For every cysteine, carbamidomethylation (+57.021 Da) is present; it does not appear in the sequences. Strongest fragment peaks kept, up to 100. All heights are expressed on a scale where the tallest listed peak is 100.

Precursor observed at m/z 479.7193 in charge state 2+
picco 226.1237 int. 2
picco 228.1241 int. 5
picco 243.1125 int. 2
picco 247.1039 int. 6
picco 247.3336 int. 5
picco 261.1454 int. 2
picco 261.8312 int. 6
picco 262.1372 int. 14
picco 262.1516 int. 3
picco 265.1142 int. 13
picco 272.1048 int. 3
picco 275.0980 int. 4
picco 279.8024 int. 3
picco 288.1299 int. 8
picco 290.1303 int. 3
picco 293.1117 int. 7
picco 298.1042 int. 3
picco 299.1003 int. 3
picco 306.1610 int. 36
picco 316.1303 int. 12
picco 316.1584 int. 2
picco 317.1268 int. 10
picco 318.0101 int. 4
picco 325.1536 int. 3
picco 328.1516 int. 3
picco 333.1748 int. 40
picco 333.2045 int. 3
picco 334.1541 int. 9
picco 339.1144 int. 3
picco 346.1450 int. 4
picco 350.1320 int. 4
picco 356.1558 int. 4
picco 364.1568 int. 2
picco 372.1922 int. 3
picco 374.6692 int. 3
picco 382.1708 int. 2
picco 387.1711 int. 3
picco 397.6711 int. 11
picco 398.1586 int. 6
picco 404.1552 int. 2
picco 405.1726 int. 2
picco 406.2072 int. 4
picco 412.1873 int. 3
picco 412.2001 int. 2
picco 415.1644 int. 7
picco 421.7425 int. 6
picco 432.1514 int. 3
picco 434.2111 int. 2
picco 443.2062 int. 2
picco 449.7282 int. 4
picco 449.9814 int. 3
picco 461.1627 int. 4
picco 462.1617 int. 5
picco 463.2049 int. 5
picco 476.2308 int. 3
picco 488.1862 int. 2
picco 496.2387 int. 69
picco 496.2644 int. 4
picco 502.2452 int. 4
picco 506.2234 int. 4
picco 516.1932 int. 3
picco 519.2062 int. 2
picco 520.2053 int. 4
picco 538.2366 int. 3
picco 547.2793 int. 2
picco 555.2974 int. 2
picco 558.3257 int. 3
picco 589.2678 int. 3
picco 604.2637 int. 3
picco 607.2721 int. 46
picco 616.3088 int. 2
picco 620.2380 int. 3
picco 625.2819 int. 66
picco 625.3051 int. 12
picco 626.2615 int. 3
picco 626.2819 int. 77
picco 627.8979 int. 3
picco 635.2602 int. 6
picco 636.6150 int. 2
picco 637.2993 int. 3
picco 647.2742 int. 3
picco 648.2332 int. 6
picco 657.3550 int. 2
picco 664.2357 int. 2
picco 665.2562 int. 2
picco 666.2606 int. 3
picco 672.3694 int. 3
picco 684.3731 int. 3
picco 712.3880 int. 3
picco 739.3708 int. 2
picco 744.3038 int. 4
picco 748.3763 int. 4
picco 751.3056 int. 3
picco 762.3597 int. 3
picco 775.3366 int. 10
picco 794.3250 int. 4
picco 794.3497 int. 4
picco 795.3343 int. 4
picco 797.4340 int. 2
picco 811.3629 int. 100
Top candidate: FWEYADK - very high, 99%
Chemical formula: C47H59N9O13 | Intensity explained: 52% | Organism: Schizosaccharomyces pombe | Precursor neutral mass: 957.424 Da | Order not fixed by the main ion series: D6-K7
Ion assignments:
* 262.1372 = y(2)
* 293.1117 = internal EY
* 306.1610 = a(2)
* 316.1303 = internal WE
* 333.1748 = y(3)
* 334.1541 = b(2)
* 350.1320 = internal YAD
* 397.6711 = y(6)-NH3^2+
* 463.2049 = b(3)
* 496.2387 = y(4)
* 607.2721 = y(5)-H2O
* 625.2819 = y(5)
* 626.2615 = b(4)
* 794.3250 = b(6)-H2O
* 811.3629 = y(6)

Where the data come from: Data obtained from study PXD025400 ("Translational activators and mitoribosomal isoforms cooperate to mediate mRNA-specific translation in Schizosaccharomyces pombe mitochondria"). The sample is from Schizosaccharomyces pombe 927. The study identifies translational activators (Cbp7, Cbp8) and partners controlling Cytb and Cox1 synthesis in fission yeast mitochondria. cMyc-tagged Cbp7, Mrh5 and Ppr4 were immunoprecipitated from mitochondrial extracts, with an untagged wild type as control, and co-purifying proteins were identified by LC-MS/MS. Conditions of this sample: material: mitochondria; extract: anti-cMyc immunoprecipitate. Protease used: trypsin. The instrument used was timsTOF Pro.